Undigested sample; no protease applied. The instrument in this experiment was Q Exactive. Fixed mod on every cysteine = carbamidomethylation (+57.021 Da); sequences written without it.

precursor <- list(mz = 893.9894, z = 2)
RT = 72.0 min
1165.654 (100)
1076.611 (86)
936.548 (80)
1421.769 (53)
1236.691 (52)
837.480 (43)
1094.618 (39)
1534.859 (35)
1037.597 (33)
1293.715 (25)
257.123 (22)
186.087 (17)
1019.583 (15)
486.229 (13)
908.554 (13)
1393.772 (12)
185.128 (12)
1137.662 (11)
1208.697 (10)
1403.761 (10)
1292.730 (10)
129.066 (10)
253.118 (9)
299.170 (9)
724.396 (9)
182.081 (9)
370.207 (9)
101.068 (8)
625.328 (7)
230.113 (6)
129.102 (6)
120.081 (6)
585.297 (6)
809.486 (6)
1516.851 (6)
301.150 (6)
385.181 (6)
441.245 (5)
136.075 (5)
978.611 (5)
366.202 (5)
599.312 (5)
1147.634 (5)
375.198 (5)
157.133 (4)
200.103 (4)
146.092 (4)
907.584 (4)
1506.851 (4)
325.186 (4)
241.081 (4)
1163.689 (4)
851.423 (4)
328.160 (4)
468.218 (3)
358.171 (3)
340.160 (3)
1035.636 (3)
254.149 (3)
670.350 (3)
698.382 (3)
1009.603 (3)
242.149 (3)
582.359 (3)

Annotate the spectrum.
129.066	int GA
136.075	imm(Y)
157.133	int IA-CO
182.081	y1
185.128	int IA
186.087	int GQ
200.103	int GAA
230.113	int TGA
241.081	b2-H2O
242.149	int QI
253.118	y2
257.123	int AGQ
299.170	int GQI
301.150	int TGAA
328.160	int AAGQ
366.202	y3
370.207	int AGQI
625.328	b5
724.396	b6
809.486	a7
837.480	b7
851.423	y9
908.554	a8
936.548	b8
1009.603	a9
1019.583	b9-H2O
1037.597	b9
1076.611	b10-H2O
1094.618	b10
1137.662	a11
1147.634	b11-H2O
1165.654	b11
1208.697	a12
1236.691	b12
1293.715	b13
1393.772	a14
1403.761	b14-H2O
1421.769	b14
1506.851	a15
1516.851	b15-H2O
1534.859	b15

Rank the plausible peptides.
{"[Acetyl]-SEPIRVLVTGAAGQIAY": "99%"}